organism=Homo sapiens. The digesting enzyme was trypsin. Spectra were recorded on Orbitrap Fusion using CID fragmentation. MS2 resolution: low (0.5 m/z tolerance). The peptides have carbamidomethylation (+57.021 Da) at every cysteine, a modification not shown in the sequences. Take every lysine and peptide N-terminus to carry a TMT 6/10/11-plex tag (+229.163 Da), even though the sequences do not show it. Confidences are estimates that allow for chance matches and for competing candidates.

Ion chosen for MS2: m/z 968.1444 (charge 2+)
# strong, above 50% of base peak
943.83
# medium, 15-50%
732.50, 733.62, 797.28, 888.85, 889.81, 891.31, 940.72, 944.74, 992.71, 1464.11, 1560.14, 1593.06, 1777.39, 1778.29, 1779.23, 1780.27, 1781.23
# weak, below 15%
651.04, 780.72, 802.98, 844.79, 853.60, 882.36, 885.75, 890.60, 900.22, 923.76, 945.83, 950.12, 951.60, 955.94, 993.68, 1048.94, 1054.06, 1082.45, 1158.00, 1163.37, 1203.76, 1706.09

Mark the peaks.
y4 943.83, b4 992.71, y7++ 797.28, y6++ 732.50, y6 1464.11, y4 isotope 944.74, y2 733.62, b7 1560.14, y7 1593.06, y5++ 651.04, b4 isotope 993.68, b7++ 780.72

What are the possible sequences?
LEYKPIKK, probability 0.99

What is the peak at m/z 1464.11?
The identity of the m/z 1464.11 peak is y6: the last 6 residues (YKPIKK), charge 1+.